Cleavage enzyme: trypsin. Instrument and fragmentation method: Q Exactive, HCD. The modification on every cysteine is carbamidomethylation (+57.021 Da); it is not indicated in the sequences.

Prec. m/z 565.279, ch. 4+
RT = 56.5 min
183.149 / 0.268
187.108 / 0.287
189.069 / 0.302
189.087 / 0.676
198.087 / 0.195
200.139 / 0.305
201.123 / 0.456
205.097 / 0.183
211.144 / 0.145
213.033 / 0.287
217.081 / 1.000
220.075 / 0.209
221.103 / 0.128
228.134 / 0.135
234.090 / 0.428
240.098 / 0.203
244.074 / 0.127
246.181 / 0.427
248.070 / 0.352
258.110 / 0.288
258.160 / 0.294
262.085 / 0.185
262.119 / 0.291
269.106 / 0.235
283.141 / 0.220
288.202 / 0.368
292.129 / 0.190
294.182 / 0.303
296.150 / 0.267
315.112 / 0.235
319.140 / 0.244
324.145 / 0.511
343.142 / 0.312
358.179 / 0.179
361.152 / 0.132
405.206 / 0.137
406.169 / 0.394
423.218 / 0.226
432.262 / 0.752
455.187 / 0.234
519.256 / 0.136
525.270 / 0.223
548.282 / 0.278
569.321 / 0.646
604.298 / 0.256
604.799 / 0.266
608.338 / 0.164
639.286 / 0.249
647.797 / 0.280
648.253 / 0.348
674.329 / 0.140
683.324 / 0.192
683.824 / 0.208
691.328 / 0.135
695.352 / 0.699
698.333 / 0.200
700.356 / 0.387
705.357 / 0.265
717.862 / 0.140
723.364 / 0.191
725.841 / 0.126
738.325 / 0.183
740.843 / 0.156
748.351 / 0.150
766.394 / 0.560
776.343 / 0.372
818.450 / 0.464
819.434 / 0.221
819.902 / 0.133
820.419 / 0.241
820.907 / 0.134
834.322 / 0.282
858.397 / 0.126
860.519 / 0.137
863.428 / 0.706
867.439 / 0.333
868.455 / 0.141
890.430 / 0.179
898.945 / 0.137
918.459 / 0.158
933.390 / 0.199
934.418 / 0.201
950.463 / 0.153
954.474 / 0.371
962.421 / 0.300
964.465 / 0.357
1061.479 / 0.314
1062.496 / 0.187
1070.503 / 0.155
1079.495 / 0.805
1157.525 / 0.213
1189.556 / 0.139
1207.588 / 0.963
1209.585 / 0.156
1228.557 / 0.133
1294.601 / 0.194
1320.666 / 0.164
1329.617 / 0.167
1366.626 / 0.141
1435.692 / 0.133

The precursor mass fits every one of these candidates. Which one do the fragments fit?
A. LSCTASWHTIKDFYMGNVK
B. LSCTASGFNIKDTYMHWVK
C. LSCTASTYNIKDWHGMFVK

Candidate B. Ion types: b and y; matched: 8 for A, 18 for B and 6 for C.

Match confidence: probable
Ion assignments: y2+ +VK (246.18) | y3+ +W (432.26) | y4+ +H (569.32) | y5+ +M (700.36) | y6+ +Y (863.43) | y7+ +T (964.47) | y8+ +D (1079.50) | y9+ +K (1207.59) | y9++ (604.30) | y10+ +I (1320.67) | y11++ +N (717.86) | y13++ +GF (819.90) | y15++ +AS (898.95) | b2+ +LS (201.12) | b3+ +C (361.15) | b12+ (1294.60) | b12++ (647.80) | b13++ +T (698.33) | y5-NH3+ (683.32) | y8-H2O+ (1061.48) | y15-NH3++ (890.43) | b3-H2O+ (343.14) | b12-NH3++ (639.29) | int(SGF) (292.13) | int(GFN) (319.14) | int(SGFN) (406.17) | int(MHW) (455.19) | y9++ M+1 (604.80)